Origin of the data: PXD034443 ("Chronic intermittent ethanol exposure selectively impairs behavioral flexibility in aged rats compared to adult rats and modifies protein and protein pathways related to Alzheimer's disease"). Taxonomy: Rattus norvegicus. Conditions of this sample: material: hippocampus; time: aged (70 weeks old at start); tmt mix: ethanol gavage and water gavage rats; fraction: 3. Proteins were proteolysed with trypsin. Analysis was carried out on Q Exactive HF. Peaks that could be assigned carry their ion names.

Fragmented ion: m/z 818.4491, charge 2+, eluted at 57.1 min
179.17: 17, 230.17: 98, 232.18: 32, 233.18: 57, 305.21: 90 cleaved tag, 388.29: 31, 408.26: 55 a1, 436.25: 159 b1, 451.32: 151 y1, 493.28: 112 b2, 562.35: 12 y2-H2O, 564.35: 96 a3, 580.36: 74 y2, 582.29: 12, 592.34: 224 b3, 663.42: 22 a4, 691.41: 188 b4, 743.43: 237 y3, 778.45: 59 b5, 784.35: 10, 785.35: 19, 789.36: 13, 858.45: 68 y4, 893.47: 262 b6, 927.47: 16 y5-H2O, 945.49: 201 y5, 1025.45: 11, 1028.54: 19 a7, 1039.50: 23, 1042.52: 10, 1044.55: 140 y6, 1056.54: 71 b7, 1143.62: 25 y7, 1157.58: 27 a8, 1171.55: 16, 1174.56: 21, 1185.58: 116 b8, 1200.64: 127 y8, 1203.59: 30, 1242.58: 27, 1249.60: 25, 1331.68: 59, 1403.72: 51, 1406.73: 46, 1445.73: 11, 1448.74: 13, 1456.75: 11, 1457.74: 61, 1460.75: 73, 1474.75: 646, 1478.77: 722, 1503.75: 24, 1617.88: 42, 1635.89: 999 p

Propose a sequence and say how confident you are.
[TMTpro]-MGVVSDYEK[TMTpro], 99%

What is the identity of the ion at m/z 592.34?
The annotation at m/z 592.34 is b3, which stands for the first 3 residues (MGV), charge 1+.

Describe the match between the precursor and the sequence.
Taking 818.4490 as the calculated m/z, the error equals +0.1 ppm.